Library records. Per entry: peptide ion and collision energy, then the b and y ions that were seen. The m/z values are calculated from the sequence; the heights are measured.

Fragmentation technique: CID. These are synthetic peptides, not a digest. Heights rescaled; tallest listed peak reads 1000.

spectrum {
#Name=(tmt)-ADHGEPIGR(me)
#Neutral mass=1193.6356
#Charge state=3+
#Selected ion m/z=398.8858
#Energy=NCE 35
189.135(50) = y1
228.650(380) = y4++
246.156(70) = y2
277.150(360) = b3++
293.171(10) = y5++
301.207(10) = b1
305.661(300) = b4++
321.682(220) = y6++
359.240(90) = y3
370.182(1000) = b5++
390.212(150) = y7++
416.234(130) = b2
418.709(30) = b6++
447.725(10) = y8++
456.293(950) = y4
475.251(30) = b7++
503.761(40) = b8++
553.293(70) = b3
585.336(60) = y5
610.315(20) = b4
642.357(120) = y6
739.357(80) = b5
}

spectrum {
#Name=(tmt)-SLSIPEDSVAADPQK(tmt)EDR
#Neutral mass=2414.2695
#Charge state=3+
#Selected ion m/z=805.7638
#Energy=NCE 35
290.146(50) = y2
317.202(20) = b1
430.286(30) = b2
501.283(1000) = y6++
517.318(90) = b3
558.796(20) = y7++
594.315(10) = y8++
629.833(20) = y9++
630.402(220) = b4
679.367(10) = y10++
722.883(220) = y11++
776.446(20) = y4
780.397(40) = y12++
844.918(60) = y13++
856.498(30) = b6
893.444(130) = y14++
949.987(20) = y15++
971.525(140) = b7
993.503(30) = y16++
999.051(10) = b15++
1001.558(130) = y6
1050.045(30) = y17++
1058.557(20) = b8
1063.573(50) = b16++
1116.585(20) = y7
1121.086(200) = b17++
1157.625(20) = b9
1187.622(20) = y8
1228.662(10) = b10
1258.659(30) = y9
1299.699(10) = b11
1414.726(340) = b12
}

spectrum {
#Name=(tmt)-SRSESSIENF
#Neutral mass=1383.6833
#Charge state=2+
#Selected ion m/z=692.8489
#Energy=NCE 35
280.129(38) = y2
388.709(19) = b5++
432.225(113) = b6++
473.303(38) = b2
488.767(151) = b7++
553.288(1000) = b8++
560.335(38) = b3
610.309(792) = b9++
776.410(19) = b5
863.442(76) = b6
976.526(170) = b7
1105.569(264) = b8
1219.612(38) = b9
}

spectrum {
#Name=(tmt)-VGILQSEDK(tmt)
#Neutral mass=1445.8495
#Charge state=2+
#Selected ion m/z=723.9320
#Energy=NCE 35
329.239(210) = b1
376.276(940) = y1
386.260(230) = b2
474.764(10) = y6++
491.303(210) = y2
499.344(450) = b3
612.428(330) = b4
620.345(100) = y3
707.377(400) = y4
740.487(270) = b5
827.519(80) = b6
835.436(210) = y5
948.520(490) = y6
956.561(200) = b7
1061.604(60) = y7
1071.588(1000) = b8
1118.625(550) = y8
}

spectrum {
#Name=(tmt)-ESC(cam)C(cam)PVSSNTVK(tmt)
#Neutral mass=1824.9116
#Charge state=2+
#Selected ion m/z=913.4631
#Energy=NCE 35
359.213(220) = b1
376.276(580) = y1
446.245(130) = b2
475.344(180) = y2
530.814(10) = y8++
576.392(200) = y3
606.275(220) = b3
610.829(20) = y9++
690.435(180) = y4
766.306(650) = b4
777.467(320) = y5
863.359(130) = b5
864.499(790) = y6
962.427(540) = b6
963.567(180) = y7
1049.459(250) = b7
1060.620(1000) = y8
1136.491(110) = b8
1220.651(290) = y9
1250.534(180) = b9
1351.582(230) = b10
1380.681(150) = y10
1450.650(450) = b11
1467.713(370) = y11
}

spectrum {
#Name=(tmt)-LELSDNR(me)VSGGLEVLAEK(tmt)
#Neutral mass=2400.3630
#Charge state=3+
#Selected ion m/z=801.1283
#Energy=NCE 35
343.254(70) = b1
376.276(200) = y1
472.297(130) = b2
505.318(160) = y2
536.303(50) = b7++
576.355(290) = y3
585.381(70) = b3
629.354(40) = b9++
657.864(10) = b10++
672.413(60) = b4
686.375(40) = b11++
689.440(270) = y4
742.917(110) = b12++
750.951(30) = y12++
787.440(950) = b5
788.508(660) = y5
807.972(1000) = y13++
856.973(270) = b14++
865.486(30) = y14++
901.483(50) = b6
909.002(80) = y15++
913.515(260) = b15++
917.551(80) = y6
949.033(160) = b16++
965.544(200) = y16++
1013.555(210) = b17++
1030.635(180) = y7
1071.600(10) = b7
1087.656(110) = y8
1144.677(30) = y9
1231.710(60) = y10
1257.700(20) = b9
1330.778(40) = y11
1613.870(10) = b13
1614.938(20) = y13
}

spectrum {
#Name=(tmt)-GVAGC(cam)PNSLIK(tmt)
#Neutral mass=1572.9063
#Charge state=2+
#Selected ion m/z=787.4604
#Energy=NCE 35
287.192(170) = b1
376.276(580) = y1
386.260(320) = b2
457.297(240) = b3
489.360(300) = y2
514.319(190) = b4
602.444(130) = y3
674.349(650) = b5
689.476(240) = y4
771.402(10) = b6
803.519(50) = y5
885.445(150) = b7
900.572(1000) = y6
972.477(160) = b8
1060.602(130) = y7
1085.561(320) = b9
1117.624(330) = y8
1188.661(360) = y9
1198.645(430) = b10
1287.729(50) = y10
}

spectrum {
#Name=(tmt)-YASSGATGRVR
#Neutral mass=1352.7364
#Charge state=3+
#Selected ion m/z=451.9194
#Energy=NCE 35
175.119(231) = y1
215.648(19) = y3++
244.159(38) = y4++
274.187(77) = y2
294.682(106) = y5++
330.201(77) = y6++
358.712(77) = y7++
393.234(163) = b1
402.228(96) = y8++
430.288(298) = y3
445.744(1000) = y9++
464.271(125) = b2
481.262(231) = y10++
487.310(106) = y4
540.785(529) = b9++
551.303(173) = b3
588.358(106) = y5
590.320(404) = b10++
638.335(96) = b4
659.395(38) = y6
695.356(269) = b5
716.416(19) = y7
766.393(135) = b6
}

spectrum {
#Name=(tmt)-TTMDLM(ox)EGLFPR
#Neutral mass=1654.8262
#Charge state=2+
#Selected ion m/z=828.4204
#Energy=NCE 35
272.172(30) = y2
331.218(60) = b1
419.240(50) = y3
432.266(40) = b2
532.324(10) = y4
563.306(70) = b3
589.346(460) = y5
678.333(1000) = b4
718.388(60) = y6
791.417(110) = b5
865.424(30) = y7
938.452(30) = b6
978.508(520) = y8
1067.495(180) = b7
1093.535(50) = y9
1124.516(40) = b8
1224.575(40) = y10
1237.601(80) = b9
1325.623(80) = y11
1384.669(70) = b10
1481.722(10) = b11
}

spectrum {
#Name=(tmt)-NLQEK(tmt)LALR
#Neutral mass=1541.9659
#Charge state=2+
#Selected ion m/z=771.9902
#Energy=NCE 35
288.203(50) = y2
344.213(290) = b1
359.240(120) = y3
415.295(90) = y5++
457.297(190) = b2
472.324(130) = y4
479.816(20) = y6++
536.332(140) = b5++
543.845(50) = y7++
585.356(270) = b3
592.874(310) = b6++
600.387(260) = y8++
628.392(770) = b7++
684.934(1000) = b8++
714.398(740) = b4
829.582(630) = y5
958.625(230) = y6
1071.656(170) = b5
1086.683(290) = y7
1184.740(190) = b6
1199.767(320) = y8
1255.777(240) = b7
1368.861(690) = b8
}

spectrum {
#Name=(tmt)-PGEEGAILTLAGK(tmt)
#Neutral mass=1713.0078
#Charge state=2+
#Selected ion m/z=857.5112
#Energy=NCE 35
376.276(70) = y1
384.244(20) = b2
433.297(150) = y2
504.334(140) = y3
513.287(150) = b3
617.418(100) = y4
642.330(150) = b4
694.403(70) = y12++
699.351(70) = b5
718.466(160) = y5
770.388(160) = b6
831.550(180) = y6
883.472(160) = b7
944.634(90) = y7
996.556(140) = b8
1015.671(40) = y8
1072.693(140) = y9
1097.604(70) = b9
1201.735(100) = y10
1210.688(40) = b10
1281.725(90) = b11
1330.778(20) = y11
1338.747(40) = b12
1387.799(1000) = y12
}

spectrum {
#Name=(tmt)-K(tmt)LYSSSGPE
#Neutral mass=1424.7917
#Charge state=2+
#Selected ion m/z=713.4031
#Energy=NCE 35
245.113(300) = y2
302.135(110) = y3
389.167(50) = y4
476.199(320) = y5
519.323(440) = b5++
563.231(920) = y6
587.428(250) = b1
591.350(1000) = b7++
639.877(180) = b8++
700.512(150) = b2
726.294(20) = y7
839.378(30) = y8
863.576(270) = b3
950.608(190) = b4
1037.640(150) = b5
1124.672(180) = b6
1181.693(420) = b7
}

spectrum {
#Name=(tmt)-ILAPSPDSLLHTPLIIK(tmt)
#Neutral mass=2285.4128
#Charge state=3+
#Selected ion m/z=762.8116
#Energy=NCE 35
301.726(50) = y3++
343.254(80) = b1
376.276(200) = y1
456.338(80) = b2
457.318(30) = y6++
489.360(130) = y2
525.847(90) = y7++
527.375(200) = b3
582.389(20) = y8++
602.444(70) = y3
638.931(20) = y9++
682.447(110) = y10++
687.403(500) = b11++
711.460(140) = b5
737.927(750) = b12++
786.453(10) = b13++
812.581(1000) = y5
832.003(10) = y13++
842.995(70) = b14++
880.530(80) = y14++
899.537(110) = b15++
913.628(240) = y6
916.048(50) = y15++
923.540(150) = b7
956.079(70) = b16++
972.590(50) = y16++
1010.572(40) = b8
1050.687(110) = y7
1123.656(100) = b9
1163.771(10) = y8
1236.740(300) = b10
}

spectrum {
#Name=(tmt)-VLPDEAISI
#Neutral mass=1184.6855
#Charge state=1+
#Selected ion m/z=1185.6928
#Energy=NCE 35
329.239(20) = b1
442.323(360) = b2
539.375(10) = b3
654.402(590) = b4
744.377(90) = y7
783.445(470) = b5
854.482(830) = b6
857.461(130) = y8
967.566(1000) = b7
1054.598(400) = b8
}